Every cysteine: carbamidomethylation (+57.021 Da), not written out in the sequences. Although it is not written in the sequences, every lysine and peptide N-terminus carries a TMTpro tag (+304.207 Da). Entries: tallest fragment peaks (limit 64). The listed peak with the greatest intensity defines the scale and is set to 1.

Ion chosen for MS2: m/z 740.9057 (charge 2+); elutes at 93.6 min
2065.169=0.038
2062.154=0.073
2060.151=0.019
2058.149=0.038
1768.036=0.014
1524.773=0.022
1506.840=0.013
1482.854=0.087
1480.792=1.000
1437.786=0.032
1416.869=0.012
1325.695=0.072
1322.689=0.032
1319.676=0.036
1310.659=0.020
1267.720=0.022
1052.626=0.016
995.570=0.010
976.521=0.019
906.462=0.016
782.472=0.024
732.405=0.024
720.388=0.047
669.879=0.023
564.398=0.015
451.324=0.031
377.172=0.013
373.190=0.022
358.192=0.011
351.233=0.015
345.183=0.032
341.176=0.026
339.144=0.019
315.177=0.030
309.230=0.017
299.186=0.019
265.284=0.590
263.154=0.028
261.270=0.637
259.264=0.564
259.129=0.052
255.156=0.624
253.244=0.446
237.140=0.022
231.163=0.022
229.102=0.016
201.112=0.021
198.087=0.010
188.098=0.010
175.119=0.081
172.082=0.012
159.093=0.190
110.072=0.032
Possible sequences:
* AEGGTWLSTVR - 90%
Modified residues: only the fixed ones | Formula: C59[13C]7H106N16[15N]2O20 | Theoretical neutral mass: 1479.8006 Da | Precursor error: -2.6 ppm | Matched intensity: 7% | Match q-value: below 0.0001 | Order not shown by the fragments: A1-E2, G3-T5, L7-V10
Annotation: immonium W (159.093), y1 (175.119), b5 (720.388), parent-NH3 2+ (732.405), b6 (906.462), y9 (976.521)

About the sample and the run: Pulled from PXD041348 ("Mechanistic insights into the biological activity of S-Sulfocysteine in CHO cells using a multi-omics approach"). The sample originates from Cricetulus griseus. Conditions of this sample: run type: fraction series; strain: CHO-K1 GS; material: cells; extract: tryptic peptides, high pH reversed-phase fraction; fraction: fraction 3. The protein sample was treated with trypsin for digestion. Instrument = timsTOF Pro.